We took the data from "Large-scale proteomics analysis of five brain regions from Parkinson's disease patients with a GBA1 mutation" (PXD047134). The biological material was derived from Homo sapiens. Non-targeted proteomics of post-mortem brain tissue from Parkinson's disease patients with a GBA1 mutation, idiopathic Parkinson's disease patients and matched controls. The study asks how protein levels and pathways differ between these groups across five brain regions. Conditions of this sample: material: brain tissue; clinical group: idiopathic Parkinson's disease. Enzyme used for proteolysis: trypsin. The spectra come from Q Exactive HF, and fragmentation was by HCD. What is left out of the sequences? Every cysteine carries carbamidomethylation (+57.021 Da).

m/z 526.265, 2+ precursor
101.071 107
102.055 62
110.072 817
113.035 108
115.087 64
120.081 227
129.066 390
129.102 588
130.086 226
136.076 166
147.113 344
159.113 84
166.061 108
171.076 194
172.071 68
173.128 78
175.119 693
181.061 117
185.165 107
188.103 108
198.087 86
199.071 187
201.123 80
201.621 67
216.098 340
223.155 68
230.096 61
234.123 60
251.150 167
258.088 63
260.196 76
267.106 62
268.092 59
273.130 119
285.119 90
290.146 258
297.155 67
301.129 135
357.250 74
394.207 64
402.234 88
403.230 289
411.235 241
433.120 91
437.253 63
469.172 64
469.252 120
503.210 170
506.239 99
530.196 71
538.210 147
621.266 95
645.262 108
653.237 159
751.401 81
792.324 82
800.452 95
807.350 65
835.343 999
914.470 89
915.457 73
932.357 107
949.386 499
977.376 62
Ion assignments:
m/z 147.113: y1
m/z 260.196: y2
m/z 751.401: y6
m/z 914.470: y7
m/z 301.129: b2
m/z 645.262: b5
m/z 792.324: b6
m/z 129.102: y1-H2O
m/z 130.086: y1-NH3
m/z 273.130: a2
m/z 101.071: imm Q
m/z 102.055: imm E
m/z 110.072: imm H
m/z 120.081: imm F
m/z 136.076: imm Y
Peptide call: HYSEQFLK
Confidence in the match: high
Lower-ranked matches: nothing close
PTMs: none | Chemical formula: C49H70N12O14 | Calculated monoisotopic mass: 1050.5134 Da | Cleavages seen: 5 of 7 | Protein match: Intermembrane lipid transfer protein VPS13C (VPS13C, Q709C8) | Position in protein: 3404-3411 | Neutral mass: 1050.515 Da | Order not fixed by the main ion series: S3-Q5